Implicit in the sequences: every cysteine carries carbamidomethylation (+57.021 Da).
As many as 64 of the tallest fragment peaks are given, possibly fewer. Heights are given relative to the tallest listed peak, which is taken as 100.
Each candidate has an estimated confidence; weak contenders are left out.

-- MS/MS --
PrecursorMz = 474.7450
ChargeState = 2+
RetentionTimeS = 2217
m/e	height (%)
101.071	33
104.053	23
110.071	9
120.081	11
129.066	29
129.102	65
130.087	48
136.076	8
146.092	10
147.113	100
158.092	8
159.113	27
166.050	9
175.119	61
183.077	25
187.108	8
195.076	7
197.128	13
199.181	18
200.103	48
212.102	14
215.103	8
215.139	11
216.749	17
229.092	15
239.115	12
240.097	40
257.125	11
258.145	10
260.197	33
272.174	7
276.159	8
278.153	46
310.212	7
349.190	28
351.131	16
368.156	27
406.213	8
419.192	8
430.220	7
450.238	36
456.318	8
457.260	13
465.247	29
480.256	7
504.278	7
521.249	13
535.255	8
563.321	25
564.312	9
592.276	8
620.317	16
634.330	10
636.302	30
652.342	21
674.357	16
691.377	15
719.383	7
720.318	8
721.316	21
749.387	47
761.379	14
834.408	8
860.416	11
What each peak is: y1 +K at 147.113, y2 +M at 278.153, y3 +Q at 406.213, y4 +E at 535.255, y5 +T at 636.302, y6 +L at 749.387, b2 +AQ at 200.103, y1-H2O at 129.102, y1-NH3 at 130.087, y7-NH3 at 860.416, y7-H2O++ at 430.220, b2-NH3 at 183.077, imm Q at 101.071, imm M at 104.053
Ranking: {"AQLTEQMK": "secure"}
Modifications: none
Chemical formula: C39H69N11O14S
Mass error: +0.9 ppm
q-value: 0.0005
Neutral mass: 947.475 Da

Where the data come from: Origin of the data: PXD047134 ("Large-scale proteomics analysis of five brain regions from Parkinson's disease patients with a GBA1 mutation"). Biological source: Homo sapiens. The enzyme used for digestion was trypsin. Instrument: Q Exactive HF, HCD.